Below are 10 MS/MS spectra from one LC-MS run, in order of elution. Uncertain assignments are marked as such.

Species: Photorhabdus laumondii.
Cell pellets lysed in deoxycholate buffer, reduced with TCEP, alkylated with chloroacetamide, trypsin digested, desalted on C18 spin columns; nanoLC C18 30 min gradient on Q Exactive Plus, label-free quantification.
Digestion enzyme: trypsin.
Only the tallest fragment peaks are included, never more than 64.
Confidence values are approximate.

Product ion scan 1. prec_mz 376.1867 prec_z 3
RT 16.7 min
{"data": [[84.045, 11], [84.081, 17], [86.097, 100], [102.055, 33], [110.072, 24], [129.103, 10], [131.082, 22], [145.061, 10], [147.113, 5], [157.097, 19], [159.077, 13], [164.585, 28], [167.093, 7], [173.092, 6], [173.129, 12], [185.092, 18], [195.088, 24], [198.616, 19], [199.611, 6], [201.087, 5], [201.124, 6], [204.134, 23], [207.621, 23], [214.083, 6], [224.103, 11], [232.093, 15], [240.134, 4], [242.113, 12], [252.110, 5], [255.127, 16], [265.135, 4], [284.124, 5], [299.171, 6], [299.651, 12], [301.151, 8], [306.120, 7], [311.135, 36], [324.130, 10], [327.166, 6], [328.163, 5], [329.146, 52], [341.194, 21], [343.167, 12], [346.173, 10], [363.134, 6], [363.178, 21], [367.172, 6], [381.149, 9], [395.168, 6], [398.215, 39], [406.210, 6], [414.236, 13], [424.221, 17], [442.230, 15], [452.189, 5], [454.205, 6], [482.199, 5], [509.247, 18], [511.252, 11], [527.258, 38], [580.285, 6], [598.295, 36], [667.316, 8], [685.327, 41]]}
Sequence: PSGSISAEGHGK
Probability correct: 0.99
Fragment matches: 147.113 (y1), 204.134 (y2), 341.194 (y3), 398.215 (y4), 199.611 (y4^2), 527.258 (y5), 598.295 (y6), 299.651 (y6^2), 685.327 (y7), 343.167 (y7^2), 185.092 (b2), 242.113 (b3), 329.146 (b4), 442.230 (b5), 129.103 (y1-18), 509.247 (y5-18), 255.127 (y5-18^2), 580.285 (y6-18), 667.316 (y7-18), 224.103 (b3-18), 311.135 (b4-18), 424.221 (b5-18), 511.252 (b6-18), 157.097 (a2), 301.151 (a4), 414.236 (a5), 131.082 (int SA-28), 145.061 (int SG), 159.077 (int SA), 167.093 (int GH-28), 173.092 (int AE-28), 173.129 (int SI-28), 195.088 (int GH), 201.087 (int AE), 201.124 (int SI), 214.083 (int SGS-18), 232.093 (int SGS), 252.110 (int GHG), 306.120 (int EGH-18), 324.130 (int EGH), 381.149 (int EGHG), 395.168 (int AEGH), 84.045 (imm(E-18)), 84.081 (imm(K-17)), 86.097 (imm(L/I)), 102.055 (imm(E)), 110.072 (imm(H))

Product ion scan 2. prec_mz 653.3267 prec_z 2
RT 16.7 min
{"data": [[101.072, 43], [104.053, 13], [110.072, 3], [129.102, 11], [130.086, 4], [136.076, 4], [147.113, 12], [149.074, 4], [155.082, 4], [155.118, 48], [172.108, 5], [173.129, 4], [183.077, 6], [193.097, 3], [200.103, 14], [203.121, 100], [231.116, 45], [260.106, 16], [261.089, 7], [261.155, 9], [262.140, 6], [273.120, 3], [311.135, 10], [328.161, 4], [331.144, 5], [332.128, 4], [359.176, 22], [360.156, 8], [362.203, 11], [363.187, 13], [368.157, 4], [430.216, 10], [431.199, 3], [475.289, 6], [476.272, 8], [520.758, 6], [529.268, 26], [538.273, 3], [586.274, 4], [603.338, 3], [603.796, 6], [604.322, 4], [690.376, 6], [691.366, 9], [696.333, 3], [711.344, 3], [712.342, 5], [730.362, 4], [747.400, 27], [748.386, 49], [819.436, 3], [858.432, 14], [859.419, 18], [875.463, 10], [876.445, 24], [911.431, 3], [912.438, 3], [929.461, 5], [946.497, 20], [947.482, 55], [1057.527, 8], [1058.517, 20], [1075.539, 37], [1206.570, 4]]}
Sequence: VMQAQGSQLTN(deam)K
Probability correct: 0.95
Fragment matches: 147.113 (y1), 262.140 (y2), 363.187 (y3), 476.272 (y4), 604.322 (y5), 691.366 (y6), 748.386 (y7), 876.445 (y8), 947.482 (y9), 1075.539 (y10), 538.273 (y10^2), 1206.570 (y11), 603.796 (y11^2), 231.116 (b2), 359.176 (b3), 430.216 (b4), 129.102 (y1-18), 130.086 (y1-17), 858.432 (y8-18), 859.419 (y8-17), 929.461 (y9-18), 1057.527 (y10-18), 1058.517 (y10-17), 529.268 (y10-18^2), 203.121 (a2), 172.108 (int QA-28), 200.103 (int QA), 260.106 (int MQ), 273.120 (int QGS), 328.161 (int QAQ), 331.144 (int MQA), 101.072 (imm(Q)), 104.053 (imm(M))

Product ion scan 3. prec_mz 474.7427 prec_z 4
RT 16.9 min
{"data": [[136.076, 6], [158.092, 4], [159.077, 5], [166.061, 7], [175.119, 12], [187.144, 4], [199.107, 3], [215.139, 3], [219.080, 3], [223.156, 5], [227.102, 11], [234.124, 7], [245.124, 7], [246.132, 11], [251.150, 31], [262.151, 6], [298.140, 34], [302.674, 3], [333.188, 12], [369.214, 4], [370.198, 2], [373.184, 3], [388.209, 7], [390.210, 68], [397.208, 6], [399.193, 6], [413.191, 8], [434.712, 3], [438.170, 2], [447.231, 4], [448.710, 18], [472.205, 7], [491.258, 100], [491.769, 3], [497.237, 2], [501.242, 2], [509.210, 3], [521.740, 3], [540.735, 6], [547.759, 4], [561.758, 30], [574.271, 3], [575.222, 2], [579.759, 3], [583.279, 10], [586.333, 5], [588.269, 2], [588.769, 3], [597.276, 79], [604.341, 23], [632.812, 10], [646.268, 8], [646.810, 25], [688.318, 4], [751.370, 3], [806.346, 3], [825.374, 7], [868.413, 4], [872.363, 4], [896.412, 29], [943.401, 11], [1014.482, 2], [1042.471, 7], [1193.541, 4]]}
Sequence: LHHAN(deam)NHAPEAVITGASR
Probability correct: 0.75
Not ruled out: LHHANN(deam)HAPEAVITGASR (0.20)
The doubt is over which residue is modified.
Fragment matches (top candidate): 175.119 (y1), 262.151 (y2), 333.188 (y3), 390.210 (y4), 491.258 (y5), 246.132 (y5^2), 604.341 (y6), 302.674 (y6^2), 251.150 (b2), 388.209 (b3), 574.271 (b5), 688.318 (b6), 825.374 (b7), 413.191 (b7^2), 896.412 (b8), 448.710 (b8^2), 497.237 (b9^2), 561.758 (b10^2), 1193.541 (b11), 597.276 (b11^2), 646.810 (b12^2), 158.092 (y1-17), 245.124 (y2-17), 373.184 (y4-17), 586.333 (y6-18), 491.769 (y10-18^2), 370.198 (b3-18), 588.269 (b11-18^2), 223.156 (a2), 868.413 (a8), 159.077 (int TG), 187.144 (int IT-28), 199.107 (int PE-28), 215.139 (int IT), 227.102 (int PE), 298.140 (int APE), 397.208 (int PEAV), 438.170 (int HAN(deam)N)

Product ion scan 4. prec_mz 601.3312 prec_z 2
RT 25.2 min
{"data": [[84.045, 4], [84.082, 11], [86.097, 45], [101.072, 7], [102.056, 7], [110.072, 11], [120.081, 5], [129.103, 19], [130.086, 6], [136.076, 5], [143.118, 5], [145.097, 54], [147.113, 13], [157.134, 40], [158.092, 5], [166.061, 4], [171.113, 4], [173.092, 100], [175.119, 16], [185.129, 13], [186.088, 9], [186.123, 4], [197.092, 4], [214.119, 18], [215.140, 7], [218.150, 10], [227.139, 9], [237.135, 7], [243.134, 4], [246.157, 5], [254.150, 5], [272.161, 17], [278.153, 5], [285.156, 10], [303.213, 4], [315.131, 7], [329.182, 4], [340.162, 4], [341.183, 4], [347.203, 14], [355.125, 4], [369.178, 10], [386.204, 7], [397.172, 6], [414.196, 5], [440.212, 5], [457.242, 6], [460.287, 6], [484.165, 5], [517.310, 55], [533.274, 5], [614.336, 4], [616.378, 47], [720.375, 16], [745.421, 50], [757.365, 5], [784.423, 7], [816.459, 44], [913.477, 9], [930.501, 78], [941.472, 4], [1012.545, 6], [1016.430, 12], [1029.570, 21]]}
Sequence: TAVNAEVGITAR
Probability correct: 0.99
Fragment matches: 175.119 (y1), 246.157 (y2), 347.203 (y3), 460.287 (y4), 517.310 (y5), 616.378 (y6), 745.421 (y7), 816.459 (y8), 930.501 (y9), 1029.570 (y10), 173.092 (b2), 272.161 (b3), 386.204 (b4), 457.242 (b5), 158.092 (y1-17), 913.477 (y9-17), 1012.545 (y10-17), 254.150 (b3-18), 369.178 (b4-17), 440.212 (b5-17), 145.097 (a2), 143.118 (int AV-28), 171.113 (int AV), 186.088 (int NA), 186.123 (int VN-28), 214.119 (int VN), 215.140 (int IT), 285.156 (int AVN), 315.131 (int NAE), 414.196 (int VNAE), 84.045 (imm(E-18)), 86.097 (imm(L/I)), 102.056 (imm(E))

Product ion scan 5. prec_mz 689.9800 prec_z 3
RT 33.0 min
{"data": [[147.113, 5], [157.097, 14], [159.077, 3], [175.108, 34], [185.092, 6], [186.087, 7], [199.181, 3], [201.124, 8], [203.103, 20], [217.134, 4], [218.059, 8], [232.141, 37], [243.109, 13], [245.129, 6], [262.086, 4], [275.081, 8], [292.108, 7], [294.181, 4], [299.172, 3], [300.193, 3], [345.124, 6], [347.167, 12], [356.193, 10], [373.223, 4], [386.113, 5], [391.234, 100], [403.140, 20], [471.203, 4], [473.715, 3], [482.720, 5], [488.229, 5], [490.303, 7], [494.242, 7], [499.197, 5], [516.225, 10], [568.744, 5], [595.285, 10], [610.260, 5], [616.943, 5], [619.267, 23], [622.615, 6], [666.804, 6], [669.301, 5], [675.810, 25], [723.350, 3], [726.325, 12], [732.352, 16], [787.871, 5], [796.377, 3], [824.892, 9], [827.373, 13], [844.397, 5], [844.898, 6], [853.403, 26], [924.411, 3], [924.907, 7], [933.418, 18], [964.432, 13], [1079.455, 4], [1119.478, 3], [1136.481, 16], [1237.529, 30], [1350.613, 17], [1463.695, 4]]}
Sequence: TTC(cam)GGQIITGDHTMTFN(deam)GR
Probability correct: 0.99
Fragment matches: 232.141 (y2), 347.167 (y3), 494.242 (y4), 595.285 (y5), 726.325 (y6), 827.373 (y7), 964.432 (y8), 482.720 (y8^2), 1079.455 (y9), 1136.481 (y10), 568.744 (y10^2), 1237.529 (y11), 619.267 (y11^2), 1350.613 (y12), 675.810 (y12^2), 1463.695 (y13), 732.352 (y13^2), 796.377 (y14^2), 824.892 (y15^2), 853.403 (y16^2), 933.418 (y17^2), 622.615 (y17^3), 203.103 (b2), 473.715 (y8-18^2), 610.260 (y11-18^2), 666.804 (y12-18^2), 723.350 (y13-18^2), 844.397 (y16-18^2), 924.411 (y17-18^2), 924.907 (y17-17^2), 185.092 (b2-18), 345.124 (b3-18), 175.108 (a2), 159.077 (int TG), 186.087 (int GQ), 218.059 (int C(cam)G), 243.109 (int GGQ), 262.086 (int TC(cam)), 275.081 (int C(cam)GG), 299.172 (int GQI), 356.193 (int GGQI), 403.140 (int C(cam)GGQ), 471.203 (int HTMT), 844.898 (y16-18^2 13C)

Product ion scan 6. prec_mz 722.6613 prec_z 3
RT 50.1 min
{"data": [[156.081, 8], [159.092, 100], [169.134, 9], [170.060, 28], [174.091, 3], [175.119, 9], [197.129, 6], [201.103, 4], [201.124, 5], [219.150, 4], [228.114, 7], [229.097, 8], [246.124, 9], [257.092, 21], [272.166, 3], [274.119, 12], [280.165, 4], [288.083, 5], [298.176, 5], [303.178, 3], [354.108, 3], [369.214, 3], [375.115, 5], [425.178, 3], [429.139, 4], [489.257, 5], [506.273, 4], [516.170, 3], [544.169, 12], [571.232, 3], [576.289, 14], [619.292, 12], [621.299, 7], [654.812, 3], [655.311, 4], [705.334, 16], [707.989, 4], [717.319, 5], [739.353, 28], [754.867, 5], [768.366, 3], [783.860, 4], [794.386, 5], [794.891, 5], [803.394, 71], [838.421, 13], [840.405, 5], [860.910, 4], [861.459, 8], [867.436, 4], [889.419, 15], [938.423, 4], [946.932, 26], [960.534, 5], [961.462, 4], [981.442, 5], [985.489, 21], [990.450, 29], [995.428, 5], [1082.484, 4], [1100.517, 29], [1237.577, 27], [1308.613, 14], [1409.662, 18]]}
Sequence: WSN(deam)GDPVTAHDFVYSWQR
Probability correct: 0.75
Fragment matches: 175.119 (y1), 303.178 (y2), 489.257 (y3), 576.289 (y4), 739.353 (y5), 838.421 (y6), 985.489 (y7), 1100.517 (y8), 1237.577 (y9), 619.292 (y9^2), 1308.613 (y10), 654.812 (y10^2), 1409.662 (y11), 705.334 (y11^2), 754.867 (y12^2), 803.394 (y13^2), 860.910 (y14^2), 889.419 (y15^2), 946.932 (y16^2), 990.450 (y17^2), 274.119 (b2), 794.386 (y13-18^2), 938.423 (y16-17^2), 981.442 (y17-18^2), 429.139 (b4-17), 544.169 (b5-17), 246.124 (a2), 169.134 (int PV-28), 197.129 (int PV), 201.124 (int VT), 280.165 (int PVT-18), 288.083 (int N(deam)GD), 298.176 (int PVT), 369.214 (int PVTA), 375.115 (int SN(deam)GD), 425.178 (int TAHD), 506.273 (int PVTAH), 621.299 (int PVTAHD), 159.092 (imm(W)), 655.311 (y10^2 13C), 794.891 (y13-18^2 13C)

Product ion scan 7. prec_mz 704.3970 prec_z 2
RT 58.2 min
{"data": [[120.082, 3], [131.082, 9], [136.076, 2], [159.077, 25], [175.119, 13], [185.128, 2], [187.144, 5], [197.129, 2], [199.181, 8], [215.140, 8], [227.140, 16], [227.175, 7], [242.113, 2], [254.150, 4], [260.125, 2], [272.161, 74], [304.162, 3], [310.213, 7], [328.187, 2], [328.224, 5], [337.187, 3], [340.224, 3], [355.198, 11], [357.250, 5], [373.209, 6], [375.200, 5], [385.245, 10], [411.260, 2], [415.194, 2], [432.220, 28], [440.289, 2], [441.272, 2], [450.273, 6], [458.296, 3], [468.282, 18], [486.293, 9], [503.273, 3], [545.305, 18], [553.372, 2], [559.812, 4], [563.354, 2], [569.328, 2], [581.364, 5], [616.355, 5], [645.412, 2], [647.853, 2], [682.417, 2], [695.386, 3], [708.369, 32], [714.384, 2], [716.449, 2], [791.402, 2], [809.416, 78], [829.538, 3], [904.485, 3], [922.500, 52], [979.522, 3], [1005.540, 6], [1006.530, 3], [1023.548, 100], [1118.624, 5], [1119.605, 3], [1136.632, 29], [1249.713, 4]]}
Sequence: SALLTLTYLGAER
Probability correct: 0.99
Fragment matches: 175.119 (y1), 304.162 (y2), 375.200 (y3), 432.220 (y4), 545.305 (y5), 708.369 (y6), 809.416 (y7), 922.500 (y8), 1023.548 (y9), 1136.632 (y10), 1249.713 (y11), 159.077 (b2), 272.161 (b3), 385.245 (b4), 486.293 (b5), 415.194 (y4-17), 791.402 (y7-18), 904.485 (y8-18), 1005.540 (y9-18), 1006.530 (y9-17), 503.273 (y9-18^2), 1118.624 (y10-18), 1119.605 (y10-17), 559.812 (y10-18^2), 616.355 (y11-18^2), 254.150 (b3-18), 468.282 (b5-18), 581.364 (b6-18), 682.417 (b7-18), 131.082 (a2), 357.250 (a4), 458.296 (a5), 695.386 (precursor-18^2), 185.128 (int AL), 187.144 (int LT-28), 197.129 (int LT-18), 199.181 (int LL-28), 215.140 (int LT), 227.175 (int LL), 310.213 (int LLT-18), 328.224 (int LLT), 136.076 (imm(Y))

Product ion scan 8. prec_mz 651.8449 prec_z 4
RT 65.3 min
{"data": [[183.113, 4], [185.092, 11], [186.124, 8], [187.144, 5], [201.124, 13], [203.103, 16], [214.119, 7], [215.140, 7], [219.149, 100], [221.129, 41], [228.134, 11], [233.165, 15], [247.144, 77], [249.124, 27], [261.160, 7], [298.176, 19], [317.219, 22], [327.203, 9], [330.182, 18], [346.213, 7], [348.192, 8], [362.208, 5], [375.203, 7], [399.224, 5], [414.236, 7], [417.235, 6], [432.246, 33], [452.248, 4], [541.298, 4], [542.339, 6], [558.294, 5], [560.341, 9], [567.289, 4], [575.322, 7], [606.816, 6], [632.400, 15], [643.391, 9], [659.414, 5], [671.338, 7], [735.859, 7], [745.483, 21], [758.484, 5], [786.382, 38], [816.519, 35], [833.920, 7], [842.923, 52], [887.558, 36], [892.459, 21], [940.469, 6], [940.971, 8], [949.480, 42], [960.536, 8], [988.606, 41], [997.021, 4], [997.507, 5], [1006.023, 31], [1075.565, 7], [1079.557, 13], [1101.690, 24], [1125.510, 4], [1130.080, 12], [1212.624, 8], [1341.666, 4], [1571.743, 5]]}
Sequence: VFVTFLNVLTEEHDSDVVKN(deam)GIK
Probability correct: 0.99
Fragment matches: 317.219 (y3), 432.246 (y4), 560.341 (y5), 659.414 (y6), 758.484 (y7), 960.536 (y9), 1075.565 (y10), 1212.624 (y11), 606.816 (y11^2), 1341.666 (y12), 671.338 (y12^2), 735.859 (y13^2), 1571.743 (y14), 786.382 (y14^2), 842.923 (y15^2), 892.459 (y16^2), 949.480 (y17^2), 1006.023 (y18^2), 1079.557 (y19^2), 1130.080 (y20^2), 247.144 (b2), 346.213 (b3), 414.236 (y4-18), 833.920 (y15-18^2), 940.469 (y17-18^2), 940.971 (y17-17^2), 997.021 (y18-18^2), 997.507 (y18-17^2), 219.149 (a2), 183.113 (int VT-18), 186.124 (int NV-28), 187.144 (int LT-28), 201.124 (int VT), 214.119 (int NV), 215.140 (int LT), 221.129 (int TF-28), 228.134 (int LN), 233.165 (int FL-28), 249.124 (int TF), 261.160 (int FL), 327.203 (int LNV), 330.182 (int FVT-18), 348.192 (int FVT), 362.208 (int TFL), 375.203 (int FLN)

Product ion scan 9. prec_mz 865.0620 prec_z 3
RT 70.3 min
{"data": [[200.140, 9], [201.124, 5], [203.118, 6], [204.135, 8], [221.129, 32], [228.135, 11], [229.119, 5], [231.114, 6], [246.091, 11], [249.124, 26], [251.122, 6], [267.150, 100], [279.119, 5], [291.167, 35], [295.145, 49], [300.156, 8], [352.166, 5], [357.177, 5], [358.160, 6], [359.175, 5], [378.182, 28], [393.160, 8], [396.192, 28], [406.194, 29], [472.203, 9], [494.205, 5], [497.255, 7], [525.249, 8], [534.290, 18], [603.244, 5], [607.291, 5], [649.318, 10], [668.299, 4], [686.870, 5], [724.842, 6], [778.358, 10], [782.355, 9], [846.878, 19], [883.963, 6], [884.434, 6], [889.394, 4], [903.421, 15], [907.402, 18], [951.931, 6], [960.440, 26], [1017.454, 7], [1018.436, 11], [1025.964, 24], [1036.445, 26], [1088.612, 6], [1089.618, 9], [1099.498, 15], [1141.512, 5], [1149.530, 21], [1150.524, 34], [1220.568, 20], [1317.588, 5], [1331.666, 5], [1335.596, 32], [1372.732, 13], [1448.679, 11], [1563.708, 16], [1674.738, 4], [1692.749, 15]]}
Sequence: FFTFMNLEDIDALEEEDKN(deam)SGK
Probability correct: 0.99
Fragment matches: 204.135 (y2), 291.167 (y3), 406.194 (y4), 534.290 (y5), 649.318 (y6), 778.358 (y7), 907.402 (y8), 1036.445 (y9), 1149.530 (y10), 1220.568 (y11), 1335.596 (y12), 668.299 (y12^2), 1448.679 (y13), 724.842 (y13^2), 1563.708 (y14), 782.355 (y14^2), 1692.749 (y15), 846.878 (y15^2), 903.421 (y16^2), 960.440 (y17^2), 1025.964 (y18^2), 1099.498 (y19^2), 295.145 (b2), 396.192 (b3), 889.394 (y8-18), 1018.436 (y9-18), 1317.588 (y12-18), 1674.738 (y15-18), 951.931 (y17-17^2), 1017.454 (y18-17^2), 1141.512 (y20-17^2), 378.182 (b3-18), 525.249 (b4-18), 267.150 (a2), 200.140 (int NL-28), 201.124 (int DI-28), 221.129 (int FT-28), 228.135 (int NL), 229.119 (int DI), 231.114 (int FT-18), 246.091 (int MN), 249.124 (int FT), 251.122 (int FM-28), 279.119 (int FM), 300.156 (int IDA), 357.177 (int NLE), 358.160 (int LED), 359.175 (int MNL), 393.160 (int FMN), 472.203 (int NLED), 494.205 (int TFMN)

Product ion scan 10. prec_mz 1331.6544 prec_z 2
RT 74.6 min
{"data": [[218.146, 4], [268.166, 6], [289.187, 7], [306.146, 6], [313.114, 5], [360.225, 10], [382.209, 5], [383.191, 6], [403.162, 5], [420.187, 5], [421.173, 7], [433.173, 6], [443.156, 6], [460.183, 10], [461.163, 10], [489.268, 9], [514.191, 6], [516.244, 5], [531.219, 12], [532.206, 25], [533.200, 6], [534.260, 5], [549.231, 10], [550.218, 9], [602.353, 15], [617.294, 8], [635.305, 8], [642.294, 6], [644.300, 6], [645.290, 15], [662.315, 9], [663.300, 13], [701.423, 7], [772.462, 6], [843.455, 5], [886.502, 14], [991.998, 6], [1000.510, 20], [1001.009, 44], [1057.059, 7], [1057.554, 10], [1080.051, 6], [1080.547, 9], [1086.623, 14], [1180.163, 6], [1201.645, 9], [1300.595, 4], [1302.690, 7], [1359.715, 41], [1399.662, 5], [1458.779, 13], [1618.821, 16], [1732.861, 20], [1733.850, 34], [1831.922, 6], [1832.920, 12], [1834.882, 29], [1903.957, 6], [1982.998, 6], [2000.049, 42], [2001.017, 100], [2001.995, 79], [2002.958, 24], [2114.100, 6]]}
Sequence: ENSFALPAVN(deam)C(cam)VGTDSINAVLEAAAK
Probability correct: 0.95
Fragment matches: 218.146 (y2), 289.187 (y3), 360.225 (y4), 489.268 (y5), 602.353 (y6), 701.423 (y7), 772.462 (y8), 886.502 (y9), 1086.623 (y11), 1201.645 (y12), 1302.690 (y13), 1359.715 (y14), 1458.779 (y15), 1618.821 (y16), 1733.850 (y17), 1832.920 (y18), 1903.957 (y19), 2001.017 (y20), 1001.009 (y20^2), 2114.100 (y21), 1057.554 (y21^2), 549.231 (b5), 662.315 (b6), 1982.998 (y20-18), 991.998 (y20-18^2), 313.114 (b3-18), 460.183 (b4-18), 461.163 (b4-17), 531.219 (b5-18), 532.206 (b5-17), 644.300 (b6-18), 645.290 (b6-17), 268.166 (int PAV), 306.146 (int SFA), 383.191 (int PAVN(deam)), 420.187 (int NSFA), 642.294 (int PAVN(deam)C(cam)V), 533.200 (b5-17 13C), 2001.995 (y20 13C)